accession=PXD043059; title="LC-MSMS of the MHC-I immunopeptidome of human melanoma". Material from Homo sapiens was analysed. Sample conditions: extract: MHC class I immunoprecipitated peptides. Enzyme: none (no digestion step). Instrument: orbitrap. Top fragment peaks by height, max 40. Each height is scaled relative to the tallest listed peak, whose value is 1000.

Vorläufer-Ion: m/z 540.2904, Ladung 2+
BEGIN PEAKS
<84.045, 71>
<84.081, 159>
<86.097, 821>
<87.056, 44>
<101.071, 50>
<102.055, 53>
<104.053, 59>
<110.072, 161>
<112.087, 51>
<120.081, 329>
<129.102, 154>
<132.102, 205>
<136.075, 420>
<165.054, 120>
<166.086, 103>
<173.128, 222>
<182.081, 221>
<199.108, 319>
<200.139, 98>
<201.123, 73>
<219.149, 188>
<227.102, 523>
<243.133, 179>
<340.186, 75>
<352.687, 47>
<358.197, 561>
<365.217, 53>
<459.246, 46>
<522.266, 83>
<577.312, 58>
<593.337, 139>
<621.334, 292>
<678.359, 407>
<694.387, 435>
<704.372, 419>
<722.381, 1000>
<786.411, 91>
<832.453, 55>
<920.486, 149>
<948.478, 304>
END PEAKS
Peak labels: 84.045 -> imm. E-H2O; 86.097 -> imm. L/I; 102.055 -> imm. E; 112.087 -> imm. R-NH3; 132.102 -> y1; 136.075 -> imm. Y; 173.128 -> internal TV-CO; 199.108 -> internal TP; 201.123 -> internal TV; 227.102 -> internal PE; 243.133 -> y2-H2O; 340.186 -> y3-H2O; 352.687 -> b6-H2O 2+; 358.197 -> y3; 459.246 -> y4; 522.266 -> b4; 593.337 -> a5; 621.334 -> b5; 694.387 -> a6; 704.372 -> b6-H2O; 722.381 -> b6; 920.486 -> a8; 948.478 -> b8
Peptide matches:
* RYTTVTPEL 0.99
Modifications: none
Chemical formula: C48H78N12O16
Intensity explained: 73%
Taxon: Homo sapiens